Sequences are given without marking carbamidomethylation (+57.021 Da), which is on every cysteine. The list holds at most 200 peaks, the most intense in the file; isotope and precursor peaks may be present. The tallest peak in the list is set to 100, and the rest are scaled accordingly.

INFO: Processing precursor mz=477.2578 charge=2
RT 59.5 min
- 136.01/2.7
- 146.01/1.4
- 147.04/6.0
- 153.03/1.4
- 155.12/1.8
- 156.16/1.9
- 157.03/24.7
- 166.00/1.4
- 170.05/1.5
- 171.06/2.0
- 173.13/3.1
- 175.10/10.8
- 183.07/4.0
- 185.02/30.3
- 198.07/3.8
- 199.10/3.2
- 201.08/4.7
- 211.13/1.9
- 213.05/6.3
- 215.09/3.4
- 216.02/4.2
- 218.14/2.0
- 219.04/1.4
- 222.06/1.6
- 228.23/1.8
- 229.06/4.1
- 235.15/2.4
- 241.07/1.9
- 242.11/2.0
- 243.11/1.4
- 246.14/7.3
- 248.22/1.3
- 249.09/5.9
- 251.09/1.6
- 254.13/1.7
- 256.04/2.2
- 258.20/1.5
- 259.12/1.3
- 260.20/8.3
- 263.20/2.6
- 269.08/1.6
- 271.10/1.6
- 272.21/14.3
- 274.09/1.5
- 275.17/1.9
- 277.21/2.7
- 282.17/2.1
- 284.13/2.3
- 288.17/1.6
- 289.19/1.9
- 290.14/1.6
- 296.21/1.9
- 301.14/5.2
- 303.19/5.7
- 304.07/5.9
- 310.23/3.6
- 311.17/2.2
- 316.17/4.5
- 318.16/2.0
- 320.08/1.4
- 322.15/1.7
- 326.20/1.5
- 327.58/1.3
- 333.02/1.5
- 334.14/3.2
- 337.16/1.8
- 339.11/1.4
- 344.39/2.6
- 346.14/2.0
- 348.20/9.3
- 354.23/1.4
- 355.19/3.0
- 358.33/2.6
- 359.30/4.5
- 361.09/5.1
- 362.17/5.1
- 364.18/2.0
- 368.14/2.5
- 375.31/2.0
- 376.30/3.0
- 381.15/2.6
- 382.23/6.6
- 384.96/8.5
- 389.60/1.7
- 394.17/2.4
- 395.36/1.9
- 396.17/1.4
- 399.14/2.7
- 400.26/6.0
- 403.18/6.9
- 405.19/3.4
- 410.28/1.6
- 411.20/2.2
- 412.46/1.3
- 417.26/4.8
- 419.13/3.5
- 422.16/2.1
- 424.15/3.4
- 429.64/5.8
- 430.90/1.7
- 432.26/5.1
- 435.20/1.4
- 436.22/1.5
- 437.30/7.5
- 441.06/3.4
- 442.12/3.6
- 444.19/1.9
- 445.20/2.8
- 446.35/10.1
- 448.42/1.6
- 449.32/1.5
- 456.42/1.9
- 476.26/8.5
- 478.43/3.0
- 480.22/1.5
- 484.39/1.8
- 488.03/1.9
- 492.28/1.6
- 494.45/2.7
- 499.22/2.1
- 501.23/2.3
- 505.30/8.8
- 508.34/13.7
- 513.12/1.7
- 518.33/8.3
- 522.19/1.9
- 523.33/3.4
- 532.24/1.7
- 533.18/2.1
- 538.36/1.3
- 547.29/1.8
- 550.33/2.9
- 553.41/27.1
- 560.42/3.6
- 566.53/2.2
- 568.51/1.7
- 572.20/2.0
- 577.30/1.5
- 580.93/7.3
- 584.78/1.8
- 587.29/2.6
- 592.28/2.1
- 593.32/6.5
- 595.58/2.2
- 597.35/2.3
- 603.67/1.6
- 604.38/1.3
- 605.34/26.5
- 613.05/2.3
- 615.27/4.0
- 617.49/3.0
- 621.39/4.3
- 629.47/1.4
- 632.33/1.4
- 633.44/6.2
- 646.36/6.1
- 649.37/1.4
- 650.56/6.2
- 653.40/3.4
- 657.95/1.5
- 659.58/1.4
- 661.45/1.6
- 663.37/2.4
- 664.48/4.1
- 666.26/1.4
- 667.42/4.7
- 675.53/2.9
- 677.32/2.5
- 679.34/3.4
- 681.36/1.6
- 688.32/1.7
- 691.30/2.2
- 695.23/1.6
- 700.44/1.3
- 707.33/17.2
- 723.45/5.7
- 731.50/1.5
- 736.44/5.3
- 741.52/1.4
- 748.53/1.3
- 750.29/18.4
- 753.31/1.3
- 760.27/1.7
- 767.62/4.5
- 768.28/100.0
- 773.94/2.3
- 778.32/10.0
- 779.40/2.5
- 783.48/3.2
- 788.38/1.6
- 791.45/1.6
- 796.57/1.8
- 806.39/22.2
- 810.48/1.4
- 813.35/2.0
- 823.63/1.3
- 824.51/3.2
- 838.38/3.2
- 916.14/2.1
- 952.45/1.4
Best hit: unidentified
Neutral mass: 952.501 Da

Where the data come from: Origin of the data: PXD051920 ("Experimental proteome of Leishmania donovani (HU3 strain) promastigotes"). Derived from Leishmania donovani. Mid-log promastigotes lysed in SDS/urea buffer; S-Trap trypsin digestion or short-run SDS-PAGE in-gel digestion with trypsin or chymotrypsin; C18 desalting; nanoLC (180 min gradient, C18) on LTQ-Orbitrap Velos Pro, top-20 DDA with dynamic exclusion. Experimental condition: strain: HU3; material: promastigote cells; time: mid-logarithmic growth phase; medium: RPMI with 10% fetal bovine serum and hemin. enzyme=trypsin. Tandem mass spectra were obtained on LTQ Orbitrap Velos. Expect fragment mass errors of up to 0.5 m/z.